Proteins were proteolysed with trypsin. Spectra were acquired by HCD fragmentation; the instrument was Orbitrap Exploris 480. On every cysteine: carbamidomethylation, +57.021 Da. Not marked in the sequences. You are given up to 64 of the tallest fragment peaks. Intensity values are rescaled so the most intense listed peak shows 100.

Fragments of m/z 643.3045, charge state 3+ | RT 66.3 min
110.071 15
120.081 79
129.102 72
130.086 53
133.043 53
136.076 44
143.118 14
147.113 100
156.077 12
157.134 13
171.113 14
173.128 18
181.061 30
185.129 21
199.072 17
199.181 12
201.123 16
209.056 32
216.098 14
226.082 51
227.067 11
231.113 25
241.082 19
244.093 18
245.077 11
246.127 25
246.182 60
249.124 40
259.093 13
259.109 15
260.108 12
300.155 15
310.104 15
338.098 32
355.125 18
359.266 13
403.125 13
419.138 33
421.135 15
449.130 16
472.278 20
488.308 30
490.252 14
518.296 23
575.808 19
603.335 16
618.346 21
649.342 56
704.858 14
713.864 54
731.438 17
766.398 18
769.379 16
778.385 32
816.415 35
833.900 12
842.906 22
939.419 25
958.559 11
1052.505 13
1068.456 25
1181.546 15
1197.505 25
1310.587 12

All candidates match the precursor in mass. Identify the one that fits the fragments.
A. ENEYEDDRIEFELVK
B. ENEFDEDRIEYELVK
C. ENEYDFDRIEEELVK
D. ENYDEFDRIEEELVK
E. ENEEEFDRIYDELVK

Selected: E, ENEEEFDRIYDELVK. Matched b and y ion counts: 7 for A, 8 for B, 7 for C, 6 for D and 13 for E.

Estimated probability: 0.99
Fragment assignments: 120.081 [imm F], 129.102 [y1-H2O], 130.086 [y1-NH3], 136.076 [imm Y], 147.113 [y1], 216.098 [a2], 226.082 [b2-H2O], 227.067 [b2-NH3], 241.082 [int EE-H2O], 244.093 [b2], 245.077 [int DE], 246.182 [y2], 259.093 [int EE], 355.125 [b3-H2O], 359.266 [y3], 488.308 [y4], 518.296 [y8++], 575.808 [y9++], 603.335 [y5], 649.342 [y10++], 704.858 [y11-H2O++], 713.864 [y11++], 766.398 [y6], 769.379 [y12-H2O++], 778.385 [y12++], 833.900 [y13-H2O++], 842.906 [y13++]